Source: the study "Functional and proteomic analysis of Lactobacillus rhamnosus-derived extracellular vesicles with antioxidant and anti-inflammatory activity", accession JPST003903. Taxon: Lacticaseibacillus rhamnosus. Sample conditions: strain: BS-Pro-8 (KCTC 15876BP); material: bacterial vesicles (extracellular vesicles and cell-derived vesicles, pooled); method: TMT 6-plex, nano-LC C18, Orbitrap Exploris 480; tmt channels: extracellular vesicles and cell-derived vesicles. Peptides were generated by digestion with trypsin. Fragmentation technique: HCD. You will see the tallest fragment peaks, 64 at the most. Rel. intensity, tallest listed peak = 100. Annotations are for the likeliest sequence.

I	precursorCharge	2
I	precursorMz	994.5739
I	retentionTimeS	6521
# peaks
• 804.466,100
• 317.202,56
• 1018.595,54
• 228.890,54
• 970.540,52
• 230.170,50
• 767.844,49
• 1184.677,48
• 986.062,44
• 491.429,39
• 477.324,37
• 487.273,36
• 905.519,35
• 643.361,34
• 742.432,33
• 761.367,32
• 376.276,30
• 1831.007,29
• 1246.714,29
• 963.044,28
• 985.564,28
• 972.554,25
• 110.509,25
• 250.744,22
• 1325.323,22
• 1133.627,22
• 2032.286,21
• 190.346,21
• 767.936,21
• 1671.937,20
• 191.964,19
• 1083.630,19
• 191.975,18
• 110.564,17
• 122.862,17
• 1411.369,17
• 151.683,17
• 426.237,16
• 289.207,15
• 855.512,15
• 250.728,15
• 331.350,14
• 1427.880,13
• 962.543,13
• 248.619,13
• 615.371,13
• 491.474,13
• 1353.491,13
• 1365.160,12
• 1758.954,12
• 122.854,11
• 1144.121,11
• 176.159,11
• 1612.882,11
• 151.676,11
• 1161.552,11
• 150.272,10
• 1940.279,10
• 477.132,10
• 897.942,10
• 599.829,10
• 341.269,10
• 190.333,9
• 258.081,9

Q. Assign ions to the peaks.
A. y1 +K[TMT6plex] 376.276, y2 +T 477.324, y5 +PTE 804.466, y6 +T 905.519, y7 +L 1018.595, y8 +D 1133.627, y9 +I 1246.714, y13 1671.937, b1 +[TMT6plex]-S 317.202, b4 +PTQ 643.361, b5 +V 742.432, b6 +I 855.512, b7 +D 970.540, b8 +L 1083.630, b9 +T 1184.677, b13 1612.882, a1 289.207, a4 615.371, parent-H2O++ 985.564, parent-NH3++ 986.062, int. PTQV 426.237, whole tag 230.170

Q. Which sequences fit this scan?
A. [TMT6plex]-SPTQVIDLTPTETK[TMT6plex]
Confidence: 99%

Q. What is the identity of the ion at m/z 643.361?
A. The ion at m/z 643.361 is b4, corresponding to the first 4 residues (SPTQ), charge 1+.